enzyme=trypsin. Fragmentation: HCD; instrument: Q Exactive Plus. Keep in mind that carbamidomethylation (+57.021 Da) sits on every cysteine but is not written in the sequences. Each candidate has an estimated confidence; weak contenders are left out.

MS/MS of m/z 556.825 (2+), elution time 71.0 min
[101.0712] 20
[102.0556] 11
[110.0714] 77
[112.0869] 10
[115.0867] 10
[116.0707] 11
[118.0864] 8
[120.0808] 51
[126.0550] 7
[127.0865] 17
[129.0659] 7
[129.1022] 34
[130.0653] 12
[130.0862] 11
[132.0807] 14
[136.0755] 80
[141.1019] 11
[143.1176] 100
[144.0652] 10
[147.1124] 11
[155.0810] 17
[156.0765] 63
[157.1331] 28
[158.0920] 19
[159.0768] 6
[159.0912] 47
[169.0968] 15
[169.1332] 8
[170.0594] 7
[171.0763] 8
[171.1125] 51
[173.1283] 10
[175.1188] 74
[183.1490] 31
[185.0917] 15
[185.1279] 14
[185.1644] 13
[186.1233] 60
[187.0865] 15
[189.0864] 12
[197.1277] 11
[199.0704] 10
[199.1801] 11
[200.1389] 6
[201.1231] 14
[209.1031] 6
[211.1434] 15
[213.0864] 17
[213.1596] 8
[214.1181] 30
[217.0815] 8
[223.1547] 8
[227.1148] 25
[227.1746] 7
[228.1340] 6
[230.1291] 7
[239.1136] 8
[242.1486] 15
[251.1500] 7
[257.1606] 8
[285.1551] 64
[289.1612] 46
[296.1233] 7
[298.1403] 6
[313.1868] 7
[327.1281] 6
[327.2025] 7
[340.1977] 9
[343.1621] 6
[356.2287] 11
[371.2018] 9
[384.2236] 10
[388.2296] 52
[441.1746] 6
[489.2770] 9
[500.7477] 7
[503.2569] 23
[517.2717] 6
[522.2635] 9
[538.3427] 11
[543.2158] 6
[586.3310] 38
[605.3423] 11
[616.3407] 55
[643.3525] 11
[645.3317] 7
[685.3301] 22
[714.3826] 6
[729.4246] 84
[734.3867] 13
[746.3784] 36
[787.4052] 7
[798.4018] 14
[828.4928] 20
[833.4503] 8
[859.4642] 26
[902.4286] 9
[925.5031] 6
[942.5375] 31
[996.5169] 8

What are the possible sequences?
AVNVLLDNVR 99%

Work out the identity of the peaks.
143.1176: a2
729.4246: y6
175.1188: y1
285.1551: b3
616.3407: y5
388.2296: y3
171.1125: b2
942.5375: y8
503.2569: y4
828.4928: y7
158.0920: y1-NH3
356.2287: a4
384.2236: b4
112.0869: immonium R-NH3
371.2018: y3-NH3
257.1606: a3
313.1868: internal-VNV
327.2025: internal-NVL
343.1621: internal-LDN
925.5031: y8-NH3

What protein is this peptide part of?
Clathrin heavy chain 1 (CHC1, Q0WNJ6), residues 1095 to 1104 (shared; other genes: 3).